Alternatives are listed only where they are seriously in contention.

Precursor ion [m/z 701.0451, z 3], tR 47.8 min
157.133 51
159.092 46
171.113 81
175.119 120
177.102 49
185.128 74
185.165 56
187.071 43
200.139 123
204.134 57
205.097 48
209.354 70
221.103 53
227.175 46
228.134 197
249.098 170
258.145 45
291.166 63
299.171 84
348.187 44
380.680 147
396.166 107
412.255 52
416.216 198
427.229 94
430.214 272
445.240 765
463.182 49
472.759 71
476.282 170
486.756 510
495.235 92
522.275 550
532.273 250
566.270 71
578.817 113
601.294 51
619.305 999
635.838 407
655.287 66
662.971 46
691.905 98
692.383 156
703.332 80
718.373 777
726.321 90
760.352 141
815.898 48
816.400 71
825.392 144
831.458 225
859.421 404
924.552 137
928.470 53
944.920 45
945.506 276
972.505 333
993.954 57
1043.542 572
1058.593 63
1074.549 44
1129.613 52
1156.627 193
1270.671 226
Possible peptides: {"[Gln->pyro-Glu]-QHFVAHGVLALNLVSSPGSGK": 0.99}
Error: +0.9 ppm | Protein's organism: Cupriavidus necator | Order taken from the database: Q1-H2, G20-K21
Fragment ions: {"619.305": "y7", "718.373": "y8", "445.240": "y5", "1043.542": "b10", "522.275": "b10(2+)", "486.756": "b9(2+)", "635.838": "b12(2+)", "859.421": "b8", "972.505": "b9", "945.506": "y10", "430.214": "b8(2+)", "532.273": "y6", "1270.671": "b12", "831.458": "y9", "228.134": "int(LN)", "1156.627": "b11", "249.098": "b2", "692.383": "b13(2+)", "380.680": "b7(2+)", "760.352": "b7", "200.139": "int(LN-28)", "578.817": "b11(2+)", "396.166": "b3", "427.229": "y5-18", "495.235": "b4", "299.171": "int(ALN)", "171.113": "int(VA)", "703.332": "b6", "185.128": "int(LA)", "566.270": "b5", "291.166": "y3", "1058.593": "y11", "204.134": "y2", "221.103": "a2", "928.470": "y10-17", "412.255": "int(LALN)", "1129.613": "y12", "601.294": "y7-18", "157.133": "int(LA-28)", "348.187": "y4"}

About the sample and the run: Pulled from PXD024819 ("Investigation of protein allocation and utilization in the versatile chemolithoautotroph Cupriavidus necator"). Origin (species): Cupriavidus necator H16. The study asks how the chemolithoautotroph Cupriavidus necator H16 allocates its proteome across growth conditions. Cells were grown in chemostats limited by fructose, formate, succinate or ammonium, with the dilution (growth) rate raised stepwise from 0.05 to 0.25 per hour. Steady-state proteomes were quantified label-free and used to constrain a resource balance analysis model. Sample details: strain: H16 (DSM 428); genome: GCA_000009285.2; material: whole cells; setting: chemostat steady state; medium: minimal medium, ammonium limitation (fructose carbon source); dilution rate: 0.20 per hour. Cleaved with trypsin. The fragmentation method was HCD, and the measurements were made on Q Exactive HF.